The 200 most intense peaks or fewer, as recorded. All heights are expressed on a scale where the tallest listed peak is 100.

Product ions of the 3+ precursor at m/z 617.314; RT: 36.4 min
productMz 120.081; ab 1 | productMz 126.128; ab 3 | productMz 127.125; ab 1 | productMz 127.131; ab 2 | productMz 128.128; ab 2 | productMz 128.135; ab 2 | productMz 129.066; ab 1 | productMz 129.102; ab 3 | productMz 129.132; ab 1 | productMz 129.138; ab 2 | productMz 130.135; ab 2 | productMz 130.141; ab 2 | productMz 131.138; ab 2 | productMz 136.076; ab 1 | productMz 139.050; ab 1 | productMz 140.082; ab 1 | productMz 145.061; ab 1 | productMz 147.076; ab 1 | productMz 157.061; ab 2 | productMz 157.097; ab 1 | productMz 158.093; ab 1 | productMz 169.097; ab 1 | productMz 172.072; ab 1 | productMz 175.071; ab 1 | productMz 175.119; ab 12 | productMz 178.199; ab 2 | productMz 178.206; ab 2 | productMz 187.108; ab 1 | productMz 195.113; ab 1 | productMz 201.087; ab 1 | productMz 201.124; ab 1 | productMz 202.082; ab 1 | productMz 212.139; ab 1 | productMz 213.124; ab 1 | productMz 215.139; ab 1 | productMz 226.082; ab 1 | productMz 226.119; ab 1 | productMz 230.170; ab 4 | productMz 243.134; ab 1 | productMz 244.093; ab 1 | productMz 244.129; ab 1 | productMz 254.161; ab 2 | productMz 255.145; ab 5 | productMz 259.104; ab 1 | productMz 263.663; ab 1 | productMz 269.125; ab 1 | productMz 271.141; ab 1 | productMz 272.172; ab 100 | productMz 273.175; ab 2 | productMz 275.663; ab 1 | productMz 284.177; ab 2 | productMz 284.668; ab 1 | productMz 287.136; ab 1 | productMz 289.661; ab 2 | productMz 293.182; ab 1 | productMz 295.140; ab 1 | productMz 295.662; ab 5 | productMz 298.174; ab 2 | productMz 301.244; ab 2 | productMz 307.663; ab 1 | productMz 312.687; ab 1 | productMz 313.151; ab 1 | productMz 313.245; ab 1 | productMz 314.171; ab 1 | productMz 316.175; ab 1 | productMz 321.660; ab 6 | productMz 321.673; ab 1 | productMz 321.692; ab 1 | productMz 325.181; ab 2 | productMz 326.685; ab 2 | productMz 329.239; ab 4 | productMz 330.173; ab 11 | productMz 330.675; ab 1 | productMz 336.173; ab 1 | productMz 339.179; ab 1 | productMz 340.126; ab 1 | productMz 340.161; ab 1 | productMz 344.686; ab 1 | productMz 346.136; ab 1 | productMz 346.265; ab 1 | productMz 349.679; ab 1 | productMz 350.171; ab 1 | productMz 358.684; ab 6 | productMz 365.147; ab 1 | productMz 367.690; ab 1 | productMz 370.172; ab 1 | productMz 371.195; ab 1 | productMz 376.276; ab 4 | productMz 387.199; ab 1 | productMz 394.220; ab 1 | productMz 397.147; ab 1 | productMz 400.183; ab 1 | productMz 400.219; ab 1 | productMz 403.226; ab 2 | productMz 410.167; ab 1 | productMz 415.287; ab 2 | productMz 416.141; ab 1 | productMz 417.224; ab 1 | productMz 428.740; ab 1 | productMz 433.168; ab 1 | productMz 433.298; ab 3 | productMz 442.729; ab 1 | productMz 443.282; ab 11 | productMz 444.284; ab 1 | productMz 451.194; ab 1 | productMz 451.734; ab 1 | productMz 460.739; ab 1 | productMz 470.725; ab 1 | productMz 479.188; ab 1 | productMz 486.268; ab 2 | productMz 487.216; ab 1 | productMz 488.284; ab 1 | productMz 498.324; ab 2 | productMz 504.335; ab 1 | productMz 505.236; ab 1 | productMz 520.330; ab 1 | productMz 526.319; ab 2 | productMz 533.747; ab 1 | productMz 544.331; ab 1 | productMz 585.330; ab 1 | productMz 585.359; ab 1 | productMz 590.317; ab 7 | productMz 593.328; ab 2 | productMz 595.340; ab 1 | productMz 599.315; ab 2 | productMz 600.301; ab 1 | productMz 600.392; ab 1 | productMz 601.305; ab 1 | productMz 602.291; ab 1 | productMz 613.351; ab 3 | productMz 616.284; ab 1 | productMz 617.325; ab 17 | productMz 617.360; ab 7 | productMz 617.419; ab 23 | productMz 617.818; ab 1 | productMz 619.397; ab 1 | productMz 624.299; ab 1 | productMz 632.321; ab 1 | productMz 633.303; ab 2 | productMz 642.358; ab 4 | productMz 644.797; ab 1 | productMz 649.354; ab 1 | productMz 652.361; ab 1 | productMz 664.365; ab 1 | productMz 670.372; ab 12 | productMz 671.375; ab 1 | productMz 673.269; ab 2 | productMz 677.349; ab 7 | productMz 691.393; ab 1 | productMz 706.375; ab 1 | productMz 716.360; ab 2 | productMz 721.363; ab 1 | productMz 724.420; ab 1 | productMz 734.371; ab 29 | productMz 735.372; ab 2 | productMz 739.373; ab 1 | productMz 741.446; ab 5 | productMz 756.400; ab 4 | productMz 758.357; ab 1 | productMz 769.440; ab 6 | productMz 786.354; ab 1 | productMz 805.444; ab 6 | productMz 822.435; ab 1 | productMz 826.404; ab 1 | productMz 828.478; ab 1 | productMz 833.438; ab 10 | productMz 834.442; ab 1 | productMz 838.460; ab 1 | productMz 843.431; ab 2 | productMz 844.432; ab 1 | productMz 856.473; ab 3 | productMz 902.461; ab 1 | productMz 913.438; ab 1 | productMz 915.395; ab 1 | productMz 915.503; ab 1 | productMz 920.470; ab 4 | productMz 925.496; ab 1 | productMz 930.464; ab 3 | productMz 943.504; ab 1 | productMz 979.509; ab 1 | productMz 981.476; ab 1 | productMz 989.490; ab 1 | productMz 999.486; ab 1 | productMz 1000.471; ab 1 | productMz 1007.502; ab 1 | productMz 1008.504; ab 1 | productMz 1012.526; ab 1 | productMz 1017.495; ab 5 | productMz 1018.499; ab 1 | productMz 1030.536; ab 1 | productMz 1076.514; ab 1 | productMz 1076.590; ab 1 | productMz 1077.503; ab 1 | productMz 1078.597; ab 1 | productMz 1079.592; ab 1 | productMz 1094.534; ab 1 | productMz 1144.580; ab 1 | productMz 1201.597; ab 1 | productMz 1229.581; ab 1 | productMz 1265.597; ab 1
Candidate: [+229.1629]-VNM[+15.9949]SGVSSSNGVVDPR, 0.99
Monoisotopic mass: 1848.9203 Da | Intensity explained: 65% | Observed mass: 1848.920 Da | Order not shown by the fragments: none
What each peak is:
| m/z | ion |
|---|---|
| 272.17 | y2 |
| 734.37 | b5 |
| 670.37 | b5-CH4SO |
| 175.12 | y1 |
| 443.28 | b2 |
| 833.44 | b6 |
| 677.35 | b4 |
| 590.32 | b3 |
| 805.44 | a6 |
| 769.44 | b6-CH4SO |
| 255.15 | y2-NH3 |
| 1017.50 | y10 |
| 920.47 | b7 |
| 756.40 | y7 |
| 230.17 | cleaved tag |
| 642.36 | y6 |
| 329.24 | b1 |
| 613.35 | b4-CH4SO |
| 856.47 | b7-CH4SO |
| 126.13 | reporter |
| 129.10 | int. GV-CO |
| 930.46 | y9 |
| 843.43 | y8 |
| 130.14 | reporter |
| 301.24 | a1 |
| 273.18 | y2+i |
| 129.14 | reporter |
| 254.16 | y2-H2O |
| 128.14 | reporter |
| 526.32 | b3-CH4SO |
| 415.29 | a2 |
| 127.13 | reporter |
| 128.13 | reporter |
| 157.06 | int. SS-H2O |
| 735.37 | b5+i |
| 486.27 | y4 |
| 130.14 | reporter |
| 716.36 | b5-H2O |
| 131.14 | reporter |
| 706.38 | a5 |
| 158.09 | y1-NH3 |
| 902.46 | b7-H2O |
| 172.07 | int. NG |
| 649.35 | a4 |
| 826.40 | y8-NH3 |
| 1007.50 | b8 |
| 175.07 | int. SS |
| 259.10 | int. SNG |
| 989.49 | b8-H2O |
| 739.37 | y7-NH3 |
| 187.11 | int. VS |
| 147.08 | int. SS-CO |
| 127.13 | reporter |
| 202.08 | int. SN |
| 226.12 | int. SGV-H2O |
| 244.13 | int. SGV |
| 1201.60 | b11-CH4SO |
| 1265.60 | b11 |
| 129.13 | reporter |
| 346.14 | int. SSNG |
| 943.50 | b8-CH4SO |
| 370.17 | y3-NH3 |
| 1000.47 | y10-NH3 |
| 387.20 | y3 |
| 1094.53 | b9 |
| 999.49 | y10-H2O |
| 834.44 | b6+i |
| 913.44 | y9-NH3 |
| 1077.50 | b9-NH3 |
| 671.38 | b5-CH4SO+i |
| 271.14 | int. NGV |
| 1144.58 | b10-CH4SO |
| 1030.54 | b9-CH4SO |
| 169.10 | int. VS-H2O |
| 145.06 | int. SG |
| 1018.50 | y10+i |
| 844.43 | y8+i |
| 314.17 | int. VVD |
| 1008.50 | b8+i |
| 444.28 | b2+i |
| 371.20 | int. GVVD |
| 157.10 | int. GV |
| 585.33 | y5 |
| 979.51 | a8 |

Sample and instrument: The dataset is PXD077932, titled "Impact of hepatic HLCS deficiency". The sample was taken from Mus musculus. Sample conditions: run type: fraction series; material: liver; genotype: Hlcs floxed; time: 24 h fasted; tmt mix: eGFP-injected control and iCre-injected Hlcs liver knockout; fraction: 21. Proteolysis: trypsin. Mass spectrometer: Orbitrap Fusion Lumos. Fragmentation method: HCD.